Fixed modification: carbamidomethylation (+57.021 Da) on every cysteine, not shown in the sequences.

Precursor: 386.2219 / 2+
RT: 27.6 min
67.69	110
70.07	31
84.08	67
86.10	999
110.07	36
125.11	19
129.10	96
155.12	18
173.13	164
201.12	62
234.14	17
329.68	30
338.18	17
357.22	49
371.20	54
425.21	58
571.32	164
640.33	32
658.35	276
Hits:
1) LSSLHSK [leaning]
Measured neutral mass: 770.429 Da
Matched peaks:
imm(K-17): 84.08
imm(L/I): 86.10
imm(H): 110.07
y1-18: 129.10
a2: 173.13
b2: 201.12
y2: 234.14
y6^2+: 329.68
internal-SLH: 338.18
y3: 371.20
internal-SSLH: 425.21
y5: 571.32
y6-18: 640.33
y6: 658.35

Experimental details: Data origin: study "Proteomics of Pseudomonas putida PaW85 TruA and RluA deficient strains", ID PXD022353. Sample from Pseudomonas putida KT2440. Conditions of this sample: strain: PaW85 (KT2440 isogenic); material: whole cells; genotype: truA deletion; medium: M9 glucose + casamino acids; time: mid-log phase. Digest: trypsin. Note that the instrument was LTQ Orbitrap XL.